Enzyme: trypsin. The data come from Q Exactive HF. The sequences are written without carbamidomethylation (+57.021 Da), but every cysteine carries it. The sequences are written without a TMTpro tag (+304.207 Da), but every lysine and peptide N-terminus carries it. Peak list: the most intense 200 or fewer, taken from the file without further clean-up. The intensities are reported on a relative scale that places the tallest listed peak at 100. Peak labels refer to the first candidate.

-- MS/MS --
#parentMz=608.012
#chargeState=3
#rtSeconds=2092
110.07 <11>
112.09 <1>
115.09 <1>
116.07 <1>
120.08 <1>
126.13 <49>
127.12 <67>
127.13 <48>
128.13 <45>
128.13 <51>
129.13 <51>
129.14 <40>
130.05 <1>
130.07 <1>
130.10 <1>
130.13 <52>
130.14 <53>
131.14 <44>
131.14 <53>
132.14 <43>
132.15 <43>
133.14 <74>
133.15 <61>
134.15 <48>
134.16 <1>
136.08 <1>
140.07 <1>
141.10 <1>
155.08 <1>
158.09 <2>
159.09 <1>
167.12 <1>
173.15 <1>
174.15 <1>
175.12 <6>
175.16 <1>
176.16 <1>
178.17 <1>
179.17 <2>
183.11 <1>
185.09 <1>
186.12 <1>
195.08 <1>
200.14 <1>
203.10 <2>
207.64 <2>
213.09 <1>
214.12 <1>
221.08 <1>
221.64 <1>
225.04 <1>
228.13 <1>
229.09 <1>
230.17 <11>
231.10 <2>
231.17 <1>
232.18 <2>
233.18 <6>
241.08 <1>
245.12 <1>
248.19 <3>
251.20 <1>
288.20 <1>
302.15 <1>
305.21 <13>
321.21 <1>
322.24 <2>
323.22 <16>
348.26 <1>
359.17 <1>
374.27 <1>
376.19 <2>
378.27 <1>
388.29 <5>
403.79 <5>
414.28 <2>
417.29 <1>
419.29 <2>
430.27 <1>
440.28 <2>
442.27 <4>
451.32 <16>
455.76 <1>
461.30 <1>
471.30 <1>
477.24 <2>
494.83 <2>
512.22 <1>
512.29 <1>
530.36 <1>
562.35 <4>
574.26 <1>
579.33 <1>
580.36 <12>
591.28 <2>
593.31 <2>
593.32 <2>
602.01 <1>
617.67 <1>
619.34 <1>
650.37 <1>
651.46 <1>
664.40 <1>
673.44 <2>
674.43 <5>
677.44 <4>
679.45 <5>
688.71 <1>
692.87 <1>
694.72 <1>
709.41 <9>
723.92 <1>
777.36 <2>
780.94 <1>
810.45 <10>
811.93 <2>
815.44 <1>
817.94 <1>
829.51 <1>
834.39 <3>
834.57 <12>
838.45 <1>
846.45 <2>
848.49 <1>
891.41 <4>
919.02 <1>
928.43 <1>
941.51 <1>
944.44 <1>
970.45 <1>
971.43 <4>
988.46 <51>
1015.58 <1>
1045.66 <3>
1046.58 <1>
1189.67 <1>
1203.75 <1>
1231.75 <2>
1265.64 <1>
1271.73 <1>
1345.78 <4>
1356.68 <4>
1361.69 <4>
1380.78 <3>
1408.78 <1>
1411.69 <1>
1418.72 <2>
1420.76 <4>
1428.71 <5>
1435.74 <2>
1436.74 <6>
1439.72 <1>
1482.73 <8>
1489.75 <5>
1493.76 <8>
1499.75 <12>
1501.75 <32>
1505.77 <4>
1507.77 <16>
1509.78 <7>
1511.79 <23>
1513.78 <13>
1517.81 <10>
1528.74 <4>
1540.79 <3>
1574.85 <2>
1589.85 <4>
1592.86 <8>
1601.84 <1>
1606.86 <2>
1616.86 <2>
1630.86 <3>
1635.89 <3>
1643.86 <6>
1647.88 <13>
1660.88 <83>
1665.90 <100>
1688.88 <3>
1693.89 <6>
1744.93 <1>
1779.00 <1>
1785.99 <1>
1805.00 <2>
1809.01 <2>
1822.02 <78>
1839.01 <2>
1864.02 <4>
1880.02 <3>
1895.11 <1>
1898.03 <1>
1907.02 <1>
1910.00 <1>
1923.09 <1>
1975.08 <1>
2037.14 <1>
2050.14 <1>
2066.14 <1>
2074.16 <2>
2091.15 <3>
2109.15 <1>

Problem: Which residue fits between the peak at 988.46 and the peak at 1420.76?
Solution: The interval measures 432.30 and matches lysine (K) with a TMTpro tag, residue mass 432.30.

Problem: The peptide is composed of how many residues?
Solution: Peptide length = 12 residues.

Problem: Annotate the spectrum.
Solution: 112.09 is imm. R-NH3, 126.13 is tag reporter, 127.12 is tag reporter, 127.13 is tag reporter, 128.13 is tag reporter, 128.13 is tag reporter, 129.13 is tag reporter, 129.14 is tag reporter, 130.13 is tag reporter, 130.14 is tag reporter, 131.14 is tag reporter, 131.14 is tag reporter, 132.14 is tag reporter, 132.15 is tag reporter, 133.14 is tag reporter, 133.15 is tag reporter, 134.15 is tag reporter, 134.16 is tag reporter, 158.09 is y1-NH3, 159.09 is imm. W, 175.12 is y1, 245.12 is y2-NH3, 302.15 is y3-NH3, 305.21 is tag ion, 359.17 is y4-NH3, 374.27 is a1, 376.19 is y4, 477.24 is y5, 494.83 is b4 2+, 574.26 is y6-NH3, 591.28 is y6, 602.01 is precursor-H2O 3+, 664.40 is b7-H2O 2+, 723.92 is b8 2+, 777.36 is y7, 780.94 is b10 2+, 834.39 is y8, 834.57 is b2, 891.41 is y9, 970.45 is y10-H2O, 971.43 is y10-NH3, 988.46 is y10, 1045.66 is b5, 1203.75 is a6, 1231.75 is b6, 1345.78 is b7, 1420.76 is y11, 1822.02 is precursor

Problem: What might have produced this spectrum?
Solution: PKPGGWNTGGSR
Conf.: confident